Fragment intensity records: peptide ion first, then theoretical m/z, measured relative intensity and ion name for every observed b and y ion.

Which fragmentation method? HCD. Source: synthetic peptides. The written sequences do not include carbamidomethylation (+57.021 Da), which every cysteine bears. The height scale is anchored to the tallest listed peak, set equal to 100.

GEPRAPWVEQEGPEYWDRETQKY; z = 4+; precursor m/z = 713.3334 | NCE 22
182.081 10 y1
187.071 25 b2
304.661 5 b6^2
397.701 15 b7^2
447.235 40 b8^2
505.569 5 y11^3
511.262 5 b5
511.756 30 b9^2
575.786 25 b10^2
610.276 10 y14^3
640.307 30 b11^2
644.801 5 y9^2
653.290 5 y15^3
668.818 10 b12^2
686.313 10 y16^3
709.323 15 y10^2
757.849 35 y11^2
786.360 100 y12^2
794.394 30 b7
824.426 5 y6
850.881 60 y13^2
888.754 70 y21^3
893.463 30 b8
914.910 45 y14^2
979.432 60 y15^2
1022.505 15 b9
1028.966 10 y16^2

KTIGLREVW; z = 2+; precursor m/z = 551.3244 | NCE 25
205.097 15 y1
230.150 13 b2
304.166 2 y2
343.234 5 b3
399.745 2 b7^2
400.255 3 b4
436.753 4 y7^2
449.279 40 b8^2
487.277 2 y8^2
513.340 2 b5
589.309 5 y4
702.393 6 y5
759.415 44 y6
798.483 5 b7
872.499 71 y7
897.552 20 b8
973.547 100 y8

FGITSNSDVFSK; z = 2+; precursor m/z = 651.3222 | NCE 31
147.113 17 y1
205.097 27 b2
234.145 15 y2
318.181 14 b3
381.213 25 y3
419.229 11 b4
480.282 12 y4
492.735 4 y9^2
506.261 2 b5
595.309 6 y5
682.341 13 y6
796.384 21 y7
883.416 51 y8
984.463 100 y9
1097.547 6 y10
1154.569 18 y11

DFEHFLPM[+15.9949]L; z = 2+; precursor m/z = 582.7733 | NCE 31
132.102 10 y1
263.103 6 b2
279.137 17 y2
376.190 87 y3
395.182 8 b6^2
443.708 34 b7^2
489.274 1 y4
517.226 3 b8^2
529.204 23 b4
676.273 53 b5
789.357 100 b6
886.409 4 b7
1033.445 12 b8

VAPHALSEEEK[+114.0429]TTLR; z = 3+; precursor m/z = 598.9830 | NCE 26
171.113 26 b2
175.119 14 y1
288.203 7 y2
366.722 19 y5^2
389.251 19 y3
405.224 5 b4
431.243 12 y6^2
467.735 5 b9^2
476.262 5 b5
490.298 67 y4
495.764 10 y7^2
532.256 2 b10^2
560.286 7 y8^2
589.346 10 b6
603.802 12 y9^2
653.325 17 b11^2
660.344 7 y10^2
676.378 5 b7
695.862 17 y11^2
703.849 5 b12^2
732.436 24 y5
764.392 26 y12^2
805.420 12 b8
810.915 5 b14^2
812.918 100 y13^2
848.437 10 y14^2
861.479 14 y6
934.463 12 b9
990.521 7 y7
1063.505 7 b10
1206.596 2 y9
1319.680 2 y10
1390.717 2 y11

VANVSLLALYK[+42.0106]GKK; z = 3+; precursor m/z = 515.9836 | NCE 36
147.113 7 y1
171.113 33 b2
275.208 5 y2
285.156 27 b3
332.229 22 y3
333.203 2 y5^2
389.745 2 y6^2
425.263 9 y7^2
481.805 14 y8^2
502.335 30 y4
538.347 7 y9^2
581.863 15 y10^2
584.340 2 b6
631.398 8 y11^2
665.398 59 y5
688.419 5 y12^2
723.938 3 y13^2
778.482 55 y6
849.519 100 y7
962.603 72 y8
1075.687 28 y9
1162.719 68 y10
1261.788 5 y11

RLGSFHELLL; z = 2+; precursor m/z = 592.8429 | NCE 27
245.186 5 y2
349.690 11 b6^2
414.212 81 b7^2
470.754 100 b8^2
527.296 37 b9^2
561.314 4 b5
698.373 7 b6
827.416 10 b7
940.500 7 b8

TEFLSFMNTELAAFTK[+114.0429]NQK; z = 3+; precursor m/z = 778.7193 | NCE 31
147.113 3 y1
231.098 100 b2
275.171 3 y2
366.704 1 y5^2
378.166 50 b3
389.214 14 y3
440.238 5 y6^2
475.756 2 y7^2
491.250 8 b4
511.275 2 y8^2
567.817 2 y9^2
578.282 4 b5
631.352 13 y4
632.338 4 y10^2
682.862 2 y11^2
725.350 2 b6
732.400 31 y5
739.884 7 y12^2
805.404 13 y13^2
856.391 2 b7
878.938 9 y14^2
879.468 49 y6
922.454 21 y15^2
950.505 49 y7
978.996 10 y16^2
1021.543 49 y8
1052.530 10 y17^2
1071.482 1 b9
1134.627 26 y9
1200.524 3 b10
1263.669 10 y10
1364.717 8 y11
1478.760 7 y12
1609.800 2 y13